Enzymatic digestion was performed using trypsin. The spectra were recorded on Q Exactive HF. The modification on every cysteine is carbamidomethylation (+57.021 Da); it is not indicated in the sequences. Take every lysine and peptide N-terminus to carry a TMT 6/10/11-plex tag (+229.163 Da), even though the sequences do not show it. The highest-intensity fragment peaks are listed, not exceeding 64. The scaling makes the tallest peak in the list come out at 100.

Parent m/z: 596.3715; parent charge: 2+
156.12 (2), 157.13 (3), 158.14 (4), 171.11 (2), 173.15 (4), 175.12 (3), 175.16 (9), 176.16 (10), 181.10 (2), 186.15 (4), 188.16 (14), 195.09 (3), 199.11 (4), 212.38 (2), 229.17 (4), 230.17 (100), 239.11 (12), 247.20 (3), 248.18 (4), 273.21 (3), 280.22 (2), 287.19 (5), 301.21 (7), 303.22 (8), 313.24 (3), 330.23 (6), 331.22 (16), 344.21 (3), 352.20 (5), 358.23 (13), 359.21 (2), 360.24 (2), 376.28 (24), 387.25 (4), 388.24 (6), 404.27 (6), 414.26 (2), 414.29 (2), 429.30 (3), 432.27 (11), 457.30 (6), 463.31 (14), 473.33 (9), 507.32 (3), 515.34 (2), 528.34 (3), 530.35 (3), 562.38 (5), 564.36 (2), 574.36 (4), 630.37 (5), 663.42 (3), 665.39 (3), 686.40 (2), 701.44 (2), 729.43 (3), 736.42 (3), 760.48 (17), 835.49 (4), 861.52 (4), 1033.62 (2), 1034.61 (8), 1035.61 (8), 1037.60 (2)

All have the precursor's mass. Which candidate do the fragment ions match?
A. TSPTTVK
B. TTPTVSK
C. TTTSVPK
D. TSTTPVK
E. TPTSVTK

Answer: B
Match counts for b and y ions: 3 for A, 10 for B, 6 for C, 3 for D and 4 for E.

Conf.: very high, 99%
Ion assignments:
- 376.28: y1
- 463.31: y2
- 562.38: y3
- 663.42: y4
- 760.48: y5
- 861.52: y6
- 331.22: b1
- 432.27: b2
- 630.37: b4
- 729.43: b5
- 414.26: b2-H2O
- 303.22: a1
- 404.27: a2
- 701.44: a5
- 230.17: intact tag
Looks chimeric with: QVAGTMK, 2+, precursor 596.86. Ions: b2 457.30, y2 507.32, b3 528.34, y4 665.39, b5 686.40, y5 736.42, y6 835.49